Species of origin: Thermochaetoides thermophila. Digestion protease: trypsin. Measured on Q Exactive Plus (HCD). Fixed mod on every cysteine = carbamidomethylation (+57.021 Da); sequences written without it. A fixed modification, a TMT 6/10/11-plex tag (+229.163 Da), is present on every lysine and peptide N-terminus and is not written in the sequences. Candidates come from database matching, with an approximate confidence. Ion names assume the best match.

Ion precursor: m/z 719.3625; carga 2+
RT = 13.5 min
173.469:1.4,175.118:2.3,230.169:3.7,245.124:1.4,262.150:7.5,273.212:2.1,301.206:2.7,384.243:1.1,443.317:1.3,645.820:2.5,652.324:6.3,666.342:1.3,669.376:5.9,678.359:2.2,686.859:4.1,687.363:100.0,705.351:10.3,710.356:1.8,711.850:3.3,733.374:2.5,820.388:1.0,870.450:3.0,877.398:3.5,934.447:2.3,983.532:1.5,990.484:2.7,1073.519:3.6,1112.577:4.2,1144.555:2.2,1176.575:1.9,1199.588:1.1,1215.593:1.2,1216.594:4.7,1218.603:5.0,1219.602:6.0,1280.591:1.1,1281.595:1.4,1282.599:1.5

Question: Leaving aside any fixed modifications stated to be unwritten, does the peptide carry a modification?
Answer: Affirmative: oxidation on M2.

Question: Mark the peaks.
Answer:
y1 +R 175.118
y2 +S 262.150
y6 705.351
y8 +GD 877.398
y9 +L 990.484
b1 +A 301.206
b5 733.374
b7 +SN 934.447
b9 +LE 1176.575
y2-NH3 245.124
y10-CH4SO 1073.519
b2-CH4SO 384.243
b5-CH4SO 669.376
b7-CH4SO 870.450
b8-CH4SO 983.532
b9-CH4SO 1112.577
a1 273.212
precursor-CH4SO++ 687.363
precursor-H2O++ 710.356
intact tag 230.169

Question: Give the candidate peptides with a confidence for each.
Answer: AM[+15.9949]LGDSNLESR
Estimated probability: 0.99
Lower-ranked matches: none close

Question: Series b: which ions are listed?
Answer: b1, b5, b7 and b9.

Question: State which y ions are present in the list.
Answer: y1, y2, y6, y8 and y9.